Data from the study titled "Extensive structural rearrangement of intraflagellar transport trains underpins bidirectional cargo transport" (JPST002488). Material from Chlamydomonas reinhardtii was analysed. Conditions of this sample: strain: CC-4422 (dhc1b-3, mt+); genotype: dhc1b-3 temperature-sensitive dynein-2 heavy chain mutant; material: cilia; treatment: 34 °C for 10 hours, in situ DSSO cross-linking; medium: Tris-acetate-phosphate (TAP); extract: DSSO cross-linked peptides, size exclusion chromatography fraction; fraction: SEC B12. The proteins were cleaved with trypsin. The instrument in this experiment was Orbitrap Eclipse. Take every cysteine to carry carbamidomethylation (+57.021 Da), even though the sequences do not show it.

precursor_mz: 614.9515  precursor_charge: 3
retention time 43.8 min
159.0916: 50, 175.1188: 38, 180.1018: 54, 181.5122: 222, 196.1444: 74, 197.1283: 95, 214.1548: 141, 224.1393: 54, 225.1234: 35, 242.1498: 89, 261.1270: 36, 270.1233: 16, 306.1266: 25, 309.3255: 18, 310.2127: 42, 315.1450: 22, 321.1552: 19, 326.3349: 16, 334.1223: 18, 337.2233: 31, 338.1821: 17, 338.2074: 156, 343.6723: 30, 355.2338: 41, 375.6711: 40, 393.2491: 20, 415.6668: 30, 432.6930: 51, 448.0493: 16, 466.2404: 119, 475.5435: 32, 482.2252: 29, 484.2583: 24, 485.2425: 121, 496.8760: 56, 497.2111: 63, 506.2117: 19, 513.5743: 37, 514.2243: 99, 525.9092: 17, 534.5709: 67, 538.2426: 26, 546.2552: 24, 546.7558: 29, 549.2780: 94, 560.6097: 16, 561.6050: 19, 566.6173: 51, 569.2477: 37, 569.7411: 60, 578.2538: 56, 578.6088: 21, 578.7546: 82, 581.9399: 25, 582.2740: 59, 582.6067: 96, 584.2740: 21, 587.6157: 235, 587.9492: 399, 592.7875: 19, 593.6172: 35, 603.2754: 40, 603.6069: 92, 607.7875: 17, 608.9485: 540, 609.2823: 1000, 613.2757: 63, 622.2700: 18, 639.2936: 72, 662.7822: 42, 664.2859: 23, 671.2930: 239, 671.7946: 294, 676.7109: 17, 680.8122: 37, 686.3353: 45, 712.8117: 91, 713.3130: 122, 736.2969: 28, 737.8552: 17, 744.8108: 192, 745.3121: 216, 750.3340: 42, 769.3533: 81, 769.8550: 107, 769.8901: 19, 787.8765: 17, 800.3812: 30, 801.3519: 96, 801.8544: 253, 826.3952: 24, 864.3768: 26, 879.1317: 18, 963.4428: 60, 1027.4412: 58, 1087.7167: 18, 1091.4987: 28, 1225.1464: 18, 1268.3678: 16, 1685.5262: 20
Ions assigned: 159.0916 imm(W) | 175.1188 y1+ | 214.1548 a2+ | 224.1393 b2-H2O+ | 225.1234 b2-NH3+ | 242.1498 b2+ | 261.1270 int(IM[Oxidation]) | 306.1266 int(M[Oxidation]W-CO) | 315.1450 int(WQ) | 321.1552 y2-NH3+ | 334.1223 int(M[Oxidation]W) | 337.2233 b3-H2O+ | 338.1821 y2+ | 338.2074 b3-NH3+ | 343.6723 y6-CH4SO++ | 355.2338 b3+ | 375.6711 y6++ | 432.6930 y7++ | 466.2404 y4+ | 482.2252 y8-CH4SO++ | 484.2583 b4-H2O+ | 485.2425 b4-NH3+ | 496.8760 y11+++ | 497.2111 y11+++ 13C | 514.2243 y8++ | 534.5709 y12+++ | 546.2552 y9-CH4SO++ | 546.7558 y9-CH4SO++ 13C | 549.2780 y5-CH4SO+ | 569.7411 y9-NH3++ | 578.2538 y9++ | 593.6172 parent-CH4SO+++ | 608.9485 parent-H2O+++ | 609.2823 parent-NH3+++ | 613.2757 y5+ | 639.2936 y10-CH4SO++ | 662.7822 y10-NH3++ | 671.2930 y10++ | 671.7946 y10++ 13C | 686.3353 y6-CH4SO+ | 712.8117 y11-CH4SO++ | 713.3130 y11-CH4SO++ 13C | 736.2969 y11-NH3++ | 744.8108 y11++ | 745.3121 y11++ 13C | 750.3340 y6+ | 769.3533 y12-CH4SO++ | 769.8550 y12-CH4SO++ 13C | 800.3812 y7-CH4SO+ | 801.3519 y12++ | 864.3768 y7+ | 963.4428 y8-CH4SO+ | 1027.4412 y8+ | 1091.4987 y9-CH4SO+
Putative peptide: QLIM[Oxidation]WQYNHM[Oxidation]GAYR (prob. 99%)
Chemical formula: C82H119N23O22S2; Calculated mass: 1841.8341 Da; Bond coverage: 11 of 13; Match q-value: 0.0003; Protein match: Uncharacterized protein (CHLRE_01g032150v5, A0A2K3E6T1); Residues: 330-343; Organism: Chlamydomonas reinhardtii; Residues whose order the peaks leave open: Q1-L2, G11-A12